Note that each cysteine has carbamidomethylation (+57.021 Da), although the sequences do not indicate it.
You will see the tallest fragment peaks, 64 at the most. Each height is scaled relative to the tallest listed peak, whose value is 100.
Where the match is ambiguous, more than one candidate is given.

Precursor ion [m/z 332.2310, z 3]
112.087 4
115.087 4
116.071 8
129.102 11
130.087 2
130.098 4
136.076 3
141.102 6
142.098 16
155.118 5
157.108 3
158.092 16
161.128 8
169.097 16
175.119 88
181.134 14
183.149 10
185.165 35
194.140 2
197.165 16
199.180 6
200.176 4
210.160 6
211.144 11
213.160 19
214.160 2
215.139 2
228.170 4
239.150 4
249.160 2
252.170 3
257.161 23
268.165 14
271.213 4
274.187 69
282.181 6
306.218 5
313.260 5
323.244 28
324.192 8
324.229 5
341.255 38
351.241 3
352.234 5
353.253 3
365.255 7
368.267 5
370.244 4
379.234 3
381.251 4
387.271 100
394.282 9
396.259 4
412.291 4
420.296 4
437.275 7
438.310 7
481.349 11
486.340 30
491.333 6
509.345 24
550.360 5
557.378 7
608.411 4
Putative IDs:
1. KVLPAVIVR (firm)
Modifications: none; Elemental formula: C47H87N13O10; Calculated monoisotopic mass: 993.6699 Da; Backbone bonds with an ion: 7 of 8; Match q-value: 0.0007
Fragment ions: [(112.087, "imm R-NH3"), (141.102, "int PA-CO"), (157.108, "y1-H2O"), (158.092, "y1-NH3"), (169.097, "int PA"), (175.119, "y1"), (185.165, "int VL-CO"), (194.140, "y3++"), (200.176, "a2"), (210.160, "b2-H2O"), (211.144, "b2-NH3"), (213.160, "int VL"), (228.170, "b2"), (257.161, "y2-NH3"), (268.165, "int PAV"), (274.187, "y2"), (282.181, "int LPA"), (313.260, "a3"), (323.244, "b3-H2O"), (324.229, "b3-NH3"), (341.255, "b3"), (370.244, "y3-NH3"), (381.251, "int VLPA"), (387.271, "y3"), (420.296, "b4-H2O"), (438.310, "b4"), (481.349, "a5"), (486.340, "y4"), (491.333, "b5-H2O"), (509.345, "b5"), (557.378, "y5"), (608.411, "b6")]

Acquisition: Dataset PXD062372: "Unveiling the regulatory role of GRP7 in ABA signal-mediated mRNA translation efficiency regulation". Source species: Arabidopsis thaliana. The study examines how abscisic acid signalling regulates mRNA translation efficiency in Arabidopsis through the RNA-binding proteins GRP7 and GRP8. In this proteomics part, FLAG-tagged ribosomal protein eL18 was immunoprecipitated from transgenic seedlings to identify ribosome-associated proteins, with wild-type Col-0 seedlings as the negative control. Recorded for this sample: material: seedlings, 3 days old; strain: Col-0; genotype: pACTIN2::FLAG-eL18y transgenic; extract: anti-FLAG immunoprecipitate; method: in-gel digest, nanoLC-MS/MS Q Exactive. The protease used was trypsin. How were the ions fragmented? By HCD.